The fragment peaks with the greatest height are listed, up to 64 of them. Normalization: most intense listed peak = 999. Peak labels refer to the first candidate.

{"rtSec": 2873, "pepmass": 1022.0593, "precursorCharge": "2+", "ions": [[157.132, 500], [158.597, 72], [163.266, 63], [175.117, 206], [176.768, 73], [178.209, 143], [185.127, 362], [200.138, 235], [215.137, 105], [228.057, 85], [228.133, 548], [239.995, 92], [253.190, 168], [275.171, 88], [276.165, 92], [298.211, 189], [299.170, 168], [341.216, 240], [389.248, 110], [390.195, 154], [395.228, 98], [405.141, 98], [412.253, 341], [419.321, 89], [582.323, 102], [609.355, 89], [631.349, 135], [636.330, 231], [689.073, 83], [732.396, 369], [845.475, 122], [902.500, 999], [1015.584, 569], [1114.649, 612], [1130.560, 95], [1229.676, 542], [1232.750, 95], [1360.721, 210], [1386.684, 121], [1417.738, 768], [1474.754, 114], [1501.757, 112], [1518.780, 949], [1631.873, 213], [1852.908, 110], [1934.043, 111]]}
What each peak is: y1 +R = 175.117, y2 +T = 276.165, y3 +L = 389.248, y5 +NQ = 631.349, y6 +T = 732.396, y7 +L = 845.475, y8 +G = 902.500, y9 +L = 1015.584, y10 +V = 1114.649, y11 +D = 1229.676, y12 +M = 1360.721, y13 +G = 1417.738, y14 +T = 1518.780, y15 +I = 1631.873, b2 +AI = 185.127, b3 +I = 298.211, b4 +N = 412.253, y14-NH3 = 1501.757, b4-NH3 = 395.228, b6-NH3 = 609.355, a2 = 157.132, internal IN-CO = 200.138, internal IT = 215.137, internal IN = 228.133, internal IIN = 341.216, internal TGMD = 405.141
Candidate: AIINITGMDVLGLTNQLTR
Confidence in the match: very strong
Modified residues: none; Molecular formula: C88H155N25O28S; Calculated mass: 2042.1194 Da; Mass error: -7.5 ppm; Intensity explained: 80%; Bonds covered: 16 of 18; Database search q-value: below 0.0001; Protein match: (P)ppGpp synthetase I, SpoT/RelA (Fjoh_2223, A5FHR5); Location: 664-682; Taxon: Flavobacterium johnsoniae; Measured neutral mass: 2042.104 Da; Residues whose order the peaks leave open: A1-I2, N15-Q16

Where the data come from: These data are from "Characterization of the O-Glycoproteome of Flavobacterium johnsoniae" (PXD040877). The specimen is from Flavobacterium johnsoniae UW101. The sample: strain: UW101; material: soluble fraction; extract: SDS-PAGE gel bands, trypsin digest. Enzyme: trypsin. For these measurements the instrument was Orbitrap Fusion Lumos.